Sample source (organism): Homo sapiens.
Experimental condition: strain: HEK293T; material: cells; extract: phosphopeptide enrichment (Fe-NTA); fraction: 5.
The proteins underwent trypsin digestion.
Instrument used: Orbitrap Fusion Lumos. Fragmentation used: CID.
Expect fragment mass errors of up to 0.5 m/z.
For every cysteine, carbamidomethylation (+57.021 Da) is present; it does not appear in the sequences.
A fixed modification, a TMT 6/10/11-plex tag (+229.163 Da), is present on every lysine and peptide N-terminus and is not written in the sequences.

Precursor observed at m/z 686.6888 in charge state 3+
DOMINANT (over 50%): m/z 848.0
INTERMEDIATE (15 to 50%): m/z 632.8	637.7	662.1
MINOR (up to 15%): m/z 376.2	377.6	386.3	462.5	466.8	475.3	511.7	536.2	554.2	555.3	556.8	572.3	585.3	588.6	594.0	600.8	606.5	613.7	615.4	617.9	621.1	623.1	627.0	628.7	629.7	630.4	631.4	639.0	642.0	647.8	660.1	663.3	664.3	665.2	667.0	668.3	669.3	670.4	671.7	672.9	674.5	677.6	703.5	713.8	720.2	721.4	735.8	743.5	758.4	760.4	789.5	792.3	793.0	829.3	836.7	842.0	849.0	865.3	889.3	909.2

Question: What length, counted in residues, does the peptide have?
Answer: 14 residues long.

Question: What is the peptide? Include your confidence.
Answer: RPAS(ph)MAVM(ox)EGDLVK
Confidence in the match: 95%

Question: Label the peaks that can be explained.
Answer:
376.2: y1
475.3: y2
760.4: y5
386.3: b1
600.8: b9-H3PO4²⁺

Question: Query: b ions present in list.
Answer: b1.

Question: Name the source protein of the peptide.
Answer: Rho GTPase-activating protein 17 (ARHGAP17, Q68EM7), residues 481 to 494.

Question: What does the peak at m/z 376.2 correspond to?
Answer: m/z 376.2 is y1: the last residue (K), charge 1+.

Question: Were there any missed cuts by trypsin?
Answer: Missed sites: 0.